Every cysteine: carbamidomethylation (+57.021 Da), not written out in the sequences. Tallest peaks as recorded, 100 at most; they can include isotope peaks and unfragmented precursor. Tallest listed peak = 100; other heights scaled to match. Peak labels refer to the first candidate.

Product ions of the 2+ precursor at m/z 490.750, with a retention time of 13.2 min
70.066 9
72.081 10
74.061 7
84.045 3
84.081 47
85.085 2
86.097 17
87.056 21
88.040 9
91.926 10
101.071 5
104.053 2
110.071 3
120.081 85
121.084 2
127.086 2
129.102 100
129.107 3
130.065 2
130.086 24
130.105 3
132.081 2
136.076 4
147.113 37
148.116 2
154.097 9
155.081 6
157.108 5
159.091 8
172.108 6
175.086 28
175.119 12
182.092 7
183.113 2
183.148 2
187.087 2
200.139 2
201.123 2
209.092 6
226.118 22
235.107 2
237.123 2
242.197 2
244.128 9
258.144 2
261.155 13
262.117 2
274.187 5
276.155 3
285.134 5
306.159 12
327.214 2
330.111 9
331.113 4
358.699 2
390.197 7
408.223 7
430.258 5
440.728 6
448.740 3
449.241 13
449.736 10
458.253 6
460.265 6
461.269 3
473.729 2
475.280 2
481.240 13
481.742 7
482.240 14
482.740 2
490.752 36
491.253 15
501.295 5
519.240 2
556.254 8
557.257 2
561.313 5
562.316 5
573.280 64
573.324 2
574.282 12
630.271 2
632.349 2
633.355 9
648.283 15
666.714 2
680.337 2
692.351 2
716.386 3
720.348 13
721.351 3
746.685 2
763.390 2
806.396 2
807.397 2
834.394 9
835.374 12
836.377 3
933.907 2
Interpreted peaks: 147.11 (y1); 261.16 (y2); 408.22 (y3); 327.21 (b3); 458.25 (b4); 573.28 (b5); 720.35 (b6); 834.39 (b7); 129.10 (y1-H2O); 130.09 (y1-NH3); 244.13 (y2-NH3); 556.25 (b5-NH3); 242.20 (a2); 430.26 (a4); 692.35 (a6); 806.40 (a7); 482.24 (parent-NH3++); 490.75 (parent++); 84.08 (imm. K-NH3); 86.10 (imm. L/I); 87.06 (imm. N); 88.04 (imm. D); 104.05 (imm. M); 120.08 (imm. F); 85.09 (imm. K-NH3 isotope); 121.08 (imm. F isotope); 148.12 (y1 isotope); 482.74 (parent-NH3++ isotope); 491.25 (parent++ isotope); 557.26 (b5-NH3 isotope); 574.28 (b5 isotope); 721.35 (b6 isotope); 807.40 (a7 isotope)
First choice: RLGMDFNK
Conf.: very high, 99%
Formula: C42H69N13O12S
Monoisotopic mass: 979.4909 Da
Share of listed intensity explained: 61%
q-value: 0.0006
Source protein: Glutamate dehydrogenase (COPRO5265_0158, B5Y6Y1)
Observed mass: 979.485 Da
Order not shown by the fragments: R1-G3

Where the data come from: The sample: organism: SEM1b microbial consortium (Ruminiclostridium thermocellum, Coprothermobacter proteolyticus, Methanothermobacter thermautotrophicus and others); material: cells from culture; medium: spruce cellulose medium; time: 18 h. Proteolytic enzyme: trypsin. The instrument was Q Exactive, and the fragmentation method was HCD.